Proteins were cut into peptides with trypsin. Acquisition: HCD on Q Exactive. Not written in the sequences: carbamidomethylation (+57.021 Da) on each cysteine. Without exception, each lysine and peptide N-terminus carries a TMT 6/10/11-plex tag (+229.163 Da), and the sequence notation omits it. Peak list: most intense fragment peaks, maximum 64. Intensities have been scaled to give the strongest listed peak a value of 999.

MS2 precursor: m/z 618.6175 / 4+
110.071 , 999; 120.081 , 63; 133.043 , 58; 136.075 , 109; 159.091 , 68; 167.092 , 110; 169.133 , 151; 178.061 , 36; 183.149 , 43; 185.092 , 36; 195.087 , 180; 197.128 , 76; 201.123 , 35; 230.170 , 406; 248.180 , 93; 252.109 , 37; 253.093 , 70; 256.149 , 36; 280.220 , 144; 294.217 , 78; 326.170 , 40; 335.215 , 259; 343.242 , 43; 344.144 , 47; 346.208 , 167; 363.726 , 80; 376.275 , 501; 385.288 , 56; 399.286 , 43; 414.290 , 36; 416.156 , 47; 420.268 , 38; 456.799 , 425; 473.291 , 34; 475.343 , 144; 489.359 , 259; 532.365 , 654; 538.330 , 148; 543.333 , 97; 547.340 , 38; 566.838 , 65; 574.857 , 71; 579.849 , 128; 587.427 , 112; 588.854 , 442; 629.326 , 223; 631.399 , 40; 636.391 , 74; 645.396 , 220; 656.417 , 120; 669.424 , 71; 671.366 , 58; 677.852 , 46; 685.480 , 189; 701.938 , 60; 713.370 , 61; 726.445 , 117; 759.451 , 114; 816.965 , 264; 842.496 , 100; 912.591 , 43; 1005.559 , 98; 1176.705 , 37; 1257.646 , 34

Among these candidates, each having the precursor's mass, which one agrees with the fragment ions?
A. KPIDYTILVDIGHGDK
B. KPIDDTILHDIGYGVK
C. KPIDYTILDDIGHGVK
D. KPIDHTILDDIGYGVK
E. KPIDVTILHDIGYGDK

Answer: C

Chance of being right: 0.99
Fragment matches:
* 110.071 = imm(H)
* 532.365 = y3
* 376.275 = y1
* 588.854 = b6++
* 456.799 = b4++
* 230.170 = cleaved tag
* 816.965 = b10++
* 335.215 = y4++
* 645.396 = b7++
* 195.087 = GH internal
* 538.330 = b5++
* 475.343 = y2
* 579.849 = b6-H2O++
* 726.445 = y5
* 759.451 = b9++
* 587.427 = b1
* 167.092 = GH-CO internal
* 136.075 = imm(Y)
* 363.726 = y5++
* 294.217 = b1++
* 636.391 = b7-H2O++
* 669.424 = y4
* 701.938 = b8++
* 344.144 = LDD internal
* 399.286 = b3++
* 912.591 = b4
* 326.170 = PID internal
* 420.268 = y6++
* 252.109 = GHG internal
* 1176.705 = b6